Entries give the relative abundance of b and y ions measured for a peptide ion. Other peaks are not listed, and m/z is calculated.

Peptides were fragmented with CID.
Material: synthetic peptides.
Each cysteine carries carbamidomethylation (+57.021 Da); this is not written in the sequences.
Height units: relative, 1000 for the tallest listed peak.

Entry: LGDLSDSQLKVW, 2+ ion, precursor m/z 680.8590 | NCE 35
205.097	180 "y1+";
286.140	140 "b3+";
304.166	330 "y2+";
399.224	60 "b4+";
432.261	280 "y3+";
486.256	110 "b5+";
529.280	100 "b10++";
538.293	10 "y9++";
545.345	140 "y4+";
578.814	610 "b11++";
595.806	20 "y10++";
601.283	110 "b6+";
624.317	20 "y11++";
688.315	10 "b7+";
760.435	150 "y6+";
816.373	110 "b8+";
875.462	150 "y7+";
929.457	380 "b9+";
962.494	270 "y8+";
1057.552	600 "b10+";
1075.578	50 "y9+";
1156.621	1000 "b11+";
1190.605	20 "y10+";
1247.627	20 "y11+"

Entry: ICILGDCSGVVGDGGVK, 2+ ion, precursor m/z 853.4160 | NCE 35
246.181	20 "y2+";
274.122	130 "b2+";
360.224	130 "y4+";
387.206	280 "b3+";
475.251	50 "y5+";
500.290	110 "b4+";
532.273	480 "y6+";
557.312	40 "b5+";
631.341	390 "y7+";
660.317	30 "y14++";
672.339	110 "b6+";
716.859	210 "y15++";
730.409	70 "y8+";
787.431	190 "y9+";
796.874	110 "y16++";
832.369	80 "b7+";
874.463	160 "y10+";
919.401	60 "b8+";
976.423	20 "b9+";
1034.494	250 "y11+";
1075.491	250 "b10+";
1149.521	210 "y12+";
1174.559	320 "b11+";
1206.542	1000 "y13+";
1231.581	40 "b12+";
1319.626	490 "y14+";
1346.608	80 "b13+";
1403.629	10 "b14+";
1432.710	220 "y15+";
1460.651	10 "b15+";
1559.719	60 "b16+"

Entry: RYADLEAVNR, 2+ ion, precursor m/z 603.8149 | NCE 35
175.119	62 "y1+";
289.162	21 "y2+";
320.172	21 "b2+";
351.201	10 "y6++";
374.685	21 "b6++";
388.230	31 "y3+";
391.209	42 "b3+";
408.714	42 "y7++";
410.203	31 "b7++";
444.233	42 "y8++";
459.267	438 "y4+";
506.236	1000 "b4+";
525.764	31 "y9++";
588.310	83 "y5+";
619.320	62 "b5+";
701.394	896 "y6+";
748.362	260 "b6+";
816.421	52 "y7+";
819.400	135 "b7+";
887.458	73 "y8+";
918.468	125 "b8+";
1032.511	219 "b9+";
1050.521	229 "y9+"